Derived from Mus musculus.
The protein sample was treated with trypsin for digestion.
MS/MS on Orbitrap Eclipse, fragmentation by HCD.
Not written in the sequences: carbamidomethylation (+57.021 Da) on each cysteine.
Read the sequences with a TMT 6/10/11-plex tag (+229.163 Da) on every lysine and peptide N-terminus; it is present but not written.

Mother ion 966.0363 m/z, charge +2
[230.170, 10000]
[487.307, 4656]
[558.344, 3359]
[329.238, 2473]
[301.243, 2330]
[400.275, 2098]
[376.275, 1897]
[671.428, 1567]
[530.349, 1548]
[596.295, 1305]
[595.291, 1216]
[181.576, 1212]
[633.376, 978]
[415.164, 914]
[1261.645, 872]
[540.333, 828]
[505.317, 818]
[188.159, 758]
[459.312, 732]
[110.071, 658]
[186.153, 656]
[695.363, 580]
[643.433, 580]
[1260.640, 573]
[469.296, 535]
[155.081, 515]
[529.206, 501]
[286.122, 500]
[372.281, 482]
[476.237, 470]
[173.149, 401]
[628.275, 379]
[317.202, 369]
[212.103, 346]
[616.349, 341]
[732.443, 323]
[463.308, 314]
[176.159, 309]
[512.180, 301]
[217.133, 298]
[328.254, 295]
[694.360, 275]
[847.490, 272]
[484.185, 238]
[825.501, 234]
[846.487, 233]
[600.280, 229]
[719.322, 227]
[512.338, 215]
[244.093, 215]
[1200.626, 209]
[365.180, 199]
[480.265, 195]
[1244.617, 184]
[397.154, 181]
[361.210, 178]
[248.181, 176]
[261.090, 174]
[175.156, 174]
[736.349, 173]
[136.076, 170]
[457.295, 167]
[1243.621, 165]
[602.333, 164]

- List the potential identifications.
  VASALPGMENVQEK
Match confidence: 99%

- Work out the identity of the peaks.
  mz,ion
376.275,y1
505.317,y2
633.376,y3
732.443,y4
846.487,y5
1260.640,y9
329.238,b1
400.275,b2
487.307,b3
558.344,b4
671.428,b5
825.501,b7
616.349,y3-NH3
1243.621,y9-NH3
469.296,b3-H2O
540.333,b4-H2O
301.243,a1
372.281,a2
459.312,a3
530.349,a4
643.433,a5
155.081,int. PG
244.093,int. EN
261.090,int. ME
286.122,int. PGM
415.164,int. PGME
529.206,int. PGMEN
628.275,int. PGMENV
230.170,intact tag
1244.617,y9-NH3 isotope
1261.645,y9 isotope

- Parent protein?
  Ras-related protein Rab-6B (Rab6b, P61294), residues 170 to 183.

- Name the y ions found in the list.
  y1, y2, y3, y4, y5 and y9.

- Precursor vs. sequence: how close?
  The calculated value is m/z 966.0372, and the resulting error is -1.0 ppm.